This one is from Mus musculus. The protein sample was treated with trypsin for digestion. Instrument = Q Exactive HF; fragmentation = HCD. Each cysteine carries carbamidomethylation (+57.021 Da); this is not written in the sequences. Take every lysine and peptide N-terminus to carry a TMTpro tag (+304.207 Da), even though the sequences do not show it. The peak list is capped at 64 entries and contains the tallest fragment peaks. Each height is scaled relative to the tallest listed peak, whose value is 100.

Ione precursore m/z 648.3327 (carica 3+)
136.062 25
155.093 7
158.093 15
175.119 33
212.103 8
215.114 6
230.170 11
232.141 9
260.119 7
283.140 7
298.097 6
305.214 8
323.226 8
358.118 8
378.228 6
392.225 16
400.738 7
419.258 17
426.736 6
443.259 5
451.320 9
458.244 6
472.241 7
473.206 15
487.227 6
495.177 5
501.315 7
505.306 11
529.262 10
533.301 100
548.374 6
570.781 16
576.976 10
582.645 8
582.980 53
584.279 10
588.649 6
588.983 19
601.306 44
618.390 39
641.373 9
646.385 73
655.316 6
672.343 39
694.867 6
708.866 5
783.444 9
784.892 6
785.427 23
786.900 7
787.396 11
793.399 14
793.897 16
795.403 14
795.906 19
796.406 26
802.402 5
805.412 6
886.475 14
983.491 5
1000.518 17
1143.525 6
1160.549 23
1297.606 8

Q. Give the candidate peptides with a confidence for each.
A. NNIHCNTIAPNAGSR
ID confidence: confident, 98%

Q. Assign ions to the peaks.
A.
533.301	b2
646.385	b3
601.306	y6
672.343	y7
618.390	a3
175.119	y1
785.427	y8
1160.549	y11
1000.518	y10
419.258	b1
570.781	b7-18^2
392.225	b4^2
158.093	y1-17
886.475	y9
505.306	a2
584.279	y6-17
529.262	b6^2
783.444	b4
1297.606	y12
212.103	int(PN)
305.214	whole tag
283.140	int(APN)
472.241	b5^2
1143.525	y11-17
655.316	y7-17
487.227	y5-17
298.097	int(HC)
983.491	y10-17

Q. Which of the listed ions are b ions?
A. b1, b2, b3, b4, b5 and b6.

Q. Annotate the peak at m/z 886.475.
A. Peak at m/z 886.475, assigned y9: the last 9 residues (TIAPNAGSR), charge 1+.

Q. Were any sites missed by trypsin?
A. None were missed.

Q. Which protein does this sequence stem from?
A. Peroxisomal multifunctional enzyme type 2 (Hsd17b4, P51660), residues 185 to 199.